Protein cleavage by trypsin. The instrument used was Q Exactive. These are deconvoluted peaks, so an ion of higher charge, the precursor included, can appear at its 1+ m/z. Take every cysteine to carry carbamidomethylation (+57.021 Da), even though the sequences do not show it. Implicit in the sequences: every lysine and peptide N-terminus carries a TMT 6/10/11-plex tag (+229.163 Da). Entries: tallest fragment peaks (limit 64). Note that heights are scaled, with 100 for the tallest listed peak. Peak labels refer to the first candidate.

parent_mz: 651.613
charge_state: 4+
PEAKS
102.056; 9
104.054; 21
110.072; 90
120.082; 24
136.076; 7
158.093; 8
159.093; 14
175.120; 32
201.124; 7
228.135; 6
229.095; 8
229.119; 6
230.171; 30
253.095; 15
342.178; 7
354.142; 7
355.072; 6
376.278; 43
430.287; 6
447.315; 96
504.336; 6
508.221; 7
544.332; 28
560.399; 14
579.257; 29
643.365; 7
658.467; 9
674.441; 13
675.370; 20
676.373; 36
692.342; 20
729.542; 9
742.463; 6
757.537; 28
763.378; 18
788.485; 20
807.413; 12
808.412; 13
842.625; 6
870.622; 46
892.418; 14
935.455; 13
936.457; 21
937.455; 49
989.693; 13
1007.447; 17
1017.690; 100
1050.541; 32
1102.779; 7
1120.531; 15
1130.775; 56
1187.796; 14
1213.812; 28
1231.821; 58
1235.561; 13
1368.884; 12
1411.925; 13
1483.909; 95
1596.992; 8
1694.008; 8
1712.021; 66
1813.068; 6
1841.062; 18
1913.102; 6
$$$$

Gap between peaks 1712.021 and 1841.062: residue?
The two peaks differ by 129.041; this matches glutamate (E), residue mass 129.043.

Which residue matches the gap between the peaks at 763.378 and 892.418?
The two peaks differ by 129.040; this matches glutamate (E), residue mass 129.043.

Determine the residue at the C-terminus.
R, that is, arginine.

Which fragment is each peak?
- y1 +R, 175.120
- y4 +MSD, 508.221
- y5 +A, 579.257
- y6 +I, 692.342
- y7 +A, 763.378
- y8 +E, 892.418
- y9 +D, 1007.447
- y10 +L, 1120.531
- y11 +D, 1235.561
- b2 +KA, 658.467
- b3 +V, 757.537
- b4 +L, 870.622
- b5 +F, 1017.690
- b6 +I, 1130.775
- b7 +T, 1231.821
- b8 +H, 1368.884
- b9 +D, 1483.909
- b9^2+, 742.463
- b10 +L, 1596.992
- b11 +D, 1712.021
- b12 +E, 1841.062
- y1-NH3, 158.093
- b7-H2O, 1213.812
- b11-H2O, 1694.008
- a3, 729.542
- a4, 842.625
- a5, 989.693
- a6, 1102.779
- a12, 1813.068
- internal-DL-CO, 201.124
- internal-DL, 229.119
- internal-HD, 253.095
- internal-THD, 354.142
- Imm-E, 102.056
- Imm-M, 104.054
- Imm-H, 110.072
- Imm-F, 120.082
- whole tag, 230.171

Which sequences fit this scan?
KAVLFITHDLDEAIAMSDR
Reliability: very strong

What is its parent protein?
ABC transporter ATP-binding protein (H16_A2382, Q0K944), residues 191 to 209.

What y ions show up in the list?
y1, y4, y5, y6, y7, y8, y9, y10 and y11.